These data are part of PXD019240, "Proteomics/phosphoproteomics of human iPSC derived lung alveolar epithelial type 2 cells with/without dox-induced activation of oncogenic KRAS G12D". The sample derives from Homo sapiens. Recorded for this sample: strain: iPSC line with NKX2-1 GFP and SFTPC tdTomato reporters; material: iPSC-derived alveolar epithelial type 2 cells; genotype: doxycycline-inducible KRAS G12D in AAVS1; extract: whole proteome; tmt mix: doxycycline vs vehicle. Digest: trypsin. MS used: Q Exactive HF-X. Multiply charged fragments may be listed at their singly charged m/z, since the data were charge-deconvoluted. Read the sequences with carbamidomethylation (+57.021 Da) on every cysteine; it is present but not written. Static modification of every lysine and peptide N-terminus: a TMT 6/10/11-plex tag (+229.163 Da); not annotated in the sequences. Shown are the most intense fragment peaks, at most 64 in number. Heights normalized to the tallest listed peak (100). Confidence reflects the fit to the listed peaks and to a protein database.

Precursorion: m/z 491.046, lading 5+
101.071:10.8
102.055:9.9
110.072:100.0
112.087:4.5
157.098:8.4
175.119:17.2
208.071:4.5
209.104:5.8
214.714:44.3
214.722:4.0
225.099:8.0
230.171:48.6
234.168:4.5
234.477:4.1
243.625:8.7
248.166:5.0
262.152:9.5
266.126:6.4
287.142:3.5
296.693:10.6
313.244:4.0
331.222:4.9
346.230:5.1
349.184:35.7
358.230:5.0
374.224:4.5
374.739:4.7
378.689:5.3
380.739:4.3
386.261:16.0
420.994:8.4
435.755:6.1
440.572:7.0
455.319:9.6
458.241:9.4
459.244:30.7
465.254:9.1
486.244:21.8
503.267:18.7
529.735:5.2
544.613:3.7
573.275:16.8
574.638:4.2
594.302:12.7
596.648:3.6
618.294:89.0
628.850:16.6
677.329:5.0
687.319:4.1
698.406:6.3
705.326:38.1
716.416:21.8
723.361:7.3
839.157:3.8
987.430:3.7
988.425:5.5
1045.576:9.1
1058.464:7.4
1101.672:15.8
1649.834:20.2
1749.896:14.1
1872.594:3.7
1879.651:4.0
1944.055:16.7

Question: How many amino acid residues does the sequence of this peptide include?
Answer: Length: 19 residues.

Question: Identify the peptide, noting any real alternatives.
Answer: GSEDSPPKHAGNNESHSSR (99%)

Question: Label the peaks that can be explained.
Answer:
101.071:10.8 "n/a"
102.055:9.9 "imm E"
110.072:100.0 "imm H"
112.087:4.5 "imm R-NH3"
157.098:8.4 "n/a"
175.119:17.2 "y(1)"
208.071:4.5 "n/a"
209.104:5.8 "internal-HA"
214.714:44.3 "n/a"
214.722:4.0 "n/a"
225.099:8.0 "internal-SH"
230.171:48.6 "whole tag"
234.168:4.5 "n/a"
234.477:4.1 "n/a"
243.625:8.7 "y(4)++"
248.166:5.0 "n/a"
262.152:9.5 "y(2)"
266.126:6.4 "internal-HAG"
287.142:3.5 "y(5)++"
296.693:10.6 "n/a"
313.244:4.0 "n/a"
331.222:4.9 "n/a"
346.230:5.1 "a(2)"
349.184:35.7 "y(3)"
358.230:5.0 "n/a"
374.224:4.5 "b(2)"
374.739:4.7 "n/a"
378.689:5.3 "n/a"
380.739:4.3 "n/a"
386.261:16.0 "n/a"
420.994:8.4 "n/a"
435.755:6.1 "n/a"
440.572:7.0 "n/a"
455.319:9.6 "internal-PK"
458.241:9.4 "n/a"
459.244:30.7 "n/a"
465.254:9.1 "b(9)+++"
486.244:21.8 "y(4)"
503.267:18.7 "b(3)"
529.735:5.2 "y(10)++"
544.613:3.7 "n/a"
573.275:16.8 "y(5)"
574.638:4.2 "n/a"
594.302:12.7 "n/a"
596.648:3.6 "n/a"
618.294:89.0 "b(4)"
628.850:16.6 "b(8)++"
677.329:5.0 "a(5)"
687.319:4.1 "b(5)-H2O"
698.406:6.3 "n/a"
705.326:38.1 "b(5)"
716.416:21.8 "n/a"
723.361:7.3 "n/a"
839.157:3.8 "n/a"
987.430:3.7 "y(9)"
988.425:5.5 "n/a"
1045.576:9.1 "n/a"
1058.464:7.4 "y(10)"
1101.672:15.8 "n/a"
1649.834:20.2 "y(13)"
1749.896:14.1 "b(13)"
1872.594:3.7 "n/a"
1879.651:4.0 "n/a"
1944.055:16.7 "n/a"

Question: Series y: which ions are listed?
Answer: y1, y2, y3, y4, y5, y9, y10 and y13.

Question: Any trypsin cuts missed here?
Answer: 1 skipped, after K8.

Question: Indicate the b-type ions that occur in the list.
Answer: b2, b3, b4, b5, b8, b9 and b13.

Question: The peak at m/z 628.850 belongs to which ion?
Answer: The peak at m/z 628.850 is the ion b(8)++, which here means the first 8 residues (GSEDSPPK), charge 2+.